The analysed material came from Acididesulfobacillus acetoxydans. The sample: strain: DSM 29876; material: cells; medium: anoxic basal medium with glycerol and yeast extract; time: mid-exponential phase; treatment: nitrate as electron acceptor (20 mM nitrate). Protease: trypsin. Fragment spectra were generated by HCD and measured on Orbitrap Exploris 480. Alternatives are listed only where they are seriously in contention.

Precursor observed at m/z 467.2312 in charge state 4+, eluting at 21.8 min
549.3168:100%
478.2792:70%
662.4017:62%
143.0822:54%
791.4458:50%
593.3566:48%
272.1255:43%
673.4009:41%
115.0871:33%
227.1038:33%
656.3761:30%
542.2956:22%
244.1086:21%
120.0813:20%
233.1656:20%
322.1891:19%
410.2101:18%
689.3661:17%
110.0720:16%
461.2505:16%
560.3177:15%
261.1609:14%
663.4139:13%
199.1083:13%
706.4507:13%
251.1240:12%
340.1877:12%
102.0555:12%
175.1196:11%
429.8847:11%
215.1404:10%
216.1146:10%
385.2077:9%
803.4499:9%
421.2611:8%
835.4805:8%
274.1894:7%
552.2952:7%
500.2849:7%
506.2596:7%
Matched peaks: 102.0555 (E immonium) | 110.0720 (H immonium) | 120.0813 (F immonium) | 175.1196 (y1) | 322.1891 (y2) | 410.2101 (y6^2) | 506.2596 (y12^3)
Rank 1: ADYHYLNAVPERDFR
Confidence in the match: 90%
Alternatives: none
Theoretical neutral mass: 1864.8856 Da | Share of listed intensity explained: 11% | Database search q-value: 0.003 | Source protein: Proline--tRNA ligase (proS, A0A8S0WQD2) | Location: 365-379 | Species: Acididesulfobacillus acetoxydans | Observed mass: 1864.896 Da | Order not shown by the fragments: A1-Y3, H4-V9, P10-D13
Likely also present: AAELAGFVR/2 at m/z 467.26, with 143.0822 (b2) | 272.1255 (b3) | 274.1894 (y2) | 385.2077 (b4) | 478.2792 (y4) | 549.3168 (y5) | 662.4017 (y6) | 791.4458 (y7)